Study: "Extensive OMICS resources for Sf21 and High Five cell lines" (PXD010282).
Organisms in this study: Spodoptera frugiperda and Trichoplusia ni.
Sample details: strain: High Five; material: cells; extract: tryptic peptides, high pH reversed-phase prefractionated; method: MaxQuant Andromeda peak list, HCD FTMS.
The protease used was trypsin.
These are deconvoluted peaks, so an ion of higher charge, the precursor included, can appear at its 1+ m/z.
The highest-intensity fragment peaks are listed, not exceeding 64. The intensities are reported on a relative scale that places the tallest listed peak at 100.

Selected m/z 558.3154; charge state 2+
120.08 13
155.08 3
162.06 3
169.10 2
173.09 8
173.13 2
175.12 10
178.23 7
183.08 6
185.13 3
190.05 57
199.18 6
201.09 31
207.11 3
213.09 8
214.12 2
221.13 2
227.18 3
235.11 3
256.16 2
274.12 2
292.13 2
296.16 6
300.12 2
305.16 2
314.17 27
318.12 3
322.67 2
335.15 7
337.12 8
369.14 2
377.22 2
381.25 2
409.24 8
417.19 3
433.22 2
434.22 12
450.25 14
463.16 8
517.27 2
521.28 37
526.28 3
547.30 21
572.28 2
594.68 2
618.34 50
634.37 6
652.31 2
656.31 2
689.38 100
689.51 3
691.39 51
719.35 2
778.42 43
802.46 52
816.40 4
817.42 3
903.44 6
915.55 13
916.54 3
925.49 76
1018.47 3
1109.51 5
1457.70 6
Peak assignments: y_6 (689.38) | y_7 (802.46) | y_5 (618.34) | b_2 (201.09) | b_3 (314.17) | y_4 (547.30) | y_8 (915.55) | y_3 (434.22) | y_1 (175.12) | a_2 (173.09) | b_4-H2O (409.24) | y_2 (335.15) | int. LL-CO (199.18) | b_2-H2O (183.08) | b_3-H2O (296.16) | int. AL (185.13) | y_2-NH3 (318.12) | int. LL (227.18) | y_3-NH3 (417.19) | int. LAA (256.16)
Putative peptide: EALLAALVC[+57.0215]R
Confidence in the match: very high
Modifications: carbamidomethylation on C9 | Molecular formula: C48H86N14O14S | Error: -0.6 ppm | Bonds covered: 8 of 9 | Order not shown by the fragments: E1-A2